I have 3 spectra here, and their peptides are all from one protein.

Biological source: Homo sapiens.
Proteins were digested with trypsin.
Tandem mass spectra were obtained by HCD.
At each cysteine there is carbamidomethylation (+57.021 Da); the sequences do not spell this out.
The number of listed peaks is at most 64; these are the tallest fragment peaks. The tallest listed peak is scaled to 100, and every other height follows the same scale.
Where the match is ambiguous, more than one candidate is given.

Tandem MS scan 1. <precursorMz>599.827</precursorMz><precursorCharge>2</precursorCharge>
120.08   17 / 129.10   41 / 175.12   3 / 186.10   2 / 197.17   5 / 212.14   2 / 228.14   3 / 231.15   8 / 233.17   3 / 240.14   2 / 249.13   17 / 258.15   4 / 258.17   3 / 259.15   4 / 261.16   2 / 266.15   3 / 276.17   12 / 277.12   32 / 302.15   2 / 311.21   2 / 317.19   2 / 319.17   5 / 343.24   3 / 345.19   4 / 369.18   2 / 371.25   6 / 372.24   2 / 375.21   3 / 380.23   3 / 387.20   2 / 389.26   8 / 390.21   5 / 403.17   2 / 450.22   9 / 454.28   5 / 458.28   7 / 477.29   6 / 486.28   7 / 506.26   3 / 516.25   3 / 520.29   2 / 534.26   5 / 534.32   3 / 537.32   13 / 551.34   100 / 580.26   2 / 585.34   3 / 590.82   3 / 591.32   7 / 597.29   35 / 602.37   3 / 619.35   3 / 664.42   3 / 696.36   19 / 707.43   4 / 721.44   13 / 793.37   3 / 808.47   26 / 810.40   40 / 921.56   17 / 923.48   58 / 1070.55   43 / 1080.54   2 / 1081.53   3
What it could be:
- KFLNVFMSGR (confidence 99%)
Fragment annotation: 923.48 [y8]; 1070.55 [y9]; 810.40 [y7]; 597.29 [y5]; 696.36 [y6]; 120.08 [imm. F]; 276.17 [b2]; 450.22 [y4]; 389.26 [b3]; 591.32 [prec-17^2]; 486.28 [b4-17]; 371.25 [b3-18]; 319.17 [y3]; 259.15 [b2-17]; 233.17 [internal FL-28]; 258.17 [b2-18]; 793.37 [y7-17]; 375.21 [internal FLN]; 228.14 [internal LN]; 585.34 [b5-17]; 175.12 [y1]; 590.82 [prec-18^2]; 602.37 [b5]; 261.16 [internal FL]; 302.15 [y3-17]; 580.26 [y5-17]

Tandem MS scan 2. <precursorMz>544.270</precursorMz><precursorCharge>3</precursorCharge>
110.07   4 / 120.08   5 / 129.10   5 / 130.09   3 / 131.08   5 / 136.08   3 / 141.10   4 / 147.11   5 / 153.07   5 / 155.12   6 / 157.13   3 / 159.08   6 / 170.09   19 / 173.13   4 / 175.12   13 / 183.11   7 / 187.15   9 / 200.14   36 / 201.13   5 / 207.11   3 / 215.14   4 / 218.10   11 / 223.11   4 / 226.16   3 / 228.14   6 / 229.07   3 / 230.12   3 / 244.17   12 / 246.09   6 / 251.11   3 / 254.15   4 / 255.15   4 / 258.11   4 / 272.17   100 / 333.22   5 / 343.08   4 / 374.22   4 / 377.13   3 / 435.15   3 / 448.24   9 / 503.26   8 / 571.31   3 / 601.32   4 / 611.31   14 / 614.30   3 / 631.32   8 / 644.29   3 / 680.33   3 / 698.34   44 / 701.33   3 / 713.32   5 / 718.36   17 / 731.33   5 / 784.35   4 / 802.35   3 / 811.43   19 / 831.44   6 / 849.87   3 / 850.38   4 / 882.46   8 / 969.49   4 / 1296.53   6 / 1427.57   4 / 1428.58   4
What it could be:
- ASLSSDTSALSYDSVK (confidence 99%)
Fragment annotation: 698.34 [y6]; 811.43 [y7]; 611.31 [y5]; 244.17 [a3]; 448.24 [y4]; 882.46 [y8]; 159.08 [b2]; 129.10 [y1-18]; 147.11 [y1]; 333.22 [y3]; 731.33 [b8-18]; 131.08 [a2]; 254.15 [b3-18]; 969.49 [y9]; 136.08 [imm. Y]; 130.09 [y1-17]; 644.29 [b7-18]; 680.33 [y13^2]

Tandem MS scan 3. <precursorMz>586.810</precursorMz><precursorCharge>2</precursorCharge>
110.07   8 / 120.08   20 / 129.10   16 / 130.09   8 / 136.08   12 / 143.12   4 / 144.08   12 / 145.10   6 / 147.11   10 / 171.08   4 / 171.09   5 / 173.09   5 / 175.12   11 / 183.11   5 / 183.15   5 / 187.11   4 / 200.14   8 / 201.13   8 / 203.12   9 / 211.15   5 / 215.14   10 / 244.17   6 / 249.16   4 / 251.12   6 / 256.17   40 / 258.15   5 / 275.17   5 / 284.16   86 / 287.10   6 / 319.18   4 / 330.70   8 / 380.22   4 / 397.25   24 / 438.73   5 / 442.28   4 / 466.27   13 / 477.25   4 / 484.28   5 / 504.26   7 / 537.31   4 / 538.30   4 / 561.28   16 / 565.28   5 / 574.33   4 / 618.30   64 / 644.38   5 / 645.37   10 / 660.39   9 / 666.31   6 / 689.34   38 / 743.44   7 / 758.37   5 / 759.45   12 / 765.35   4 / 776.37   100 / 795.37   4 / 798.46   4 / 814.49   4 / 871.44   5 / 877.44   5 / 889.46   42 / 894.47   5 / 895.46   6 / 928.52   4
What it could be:
- (+42.01)-AGLLSAGGGGAGSR (confidence 99%)
Fragment annotation: 776.37 [y10]; 284.16 [b3]; 618.30 [y8]; 889.46 [y11]; 256.17 [a3]; 689.34 [y9]; 397.25 [b4]; 561.28 [y7]; 466.27 [b5-18]; 175.12 [y1]; 201.13 [internal LS]; 504.26 [y6]; 183.11 [internal LS-18]; 484.28 [b5]; 758.37 [y10-18]; 171.08 [b2]; 319.18 [y3]; 537.31 [b6-18]

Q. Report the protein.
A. C-Jun-amino-terminal kinase-interacting protein 1 (MAPK8IP1, Q9UQF2).

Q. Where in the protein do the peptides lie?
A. AGLLSAGGGGAGSR (73-86), ASLSSDTSALSYDSVK (365-380), KFLNVFMSGR (459-468).

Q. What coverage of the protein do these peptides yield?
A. Coverage by residue: 40 of 711 (6%).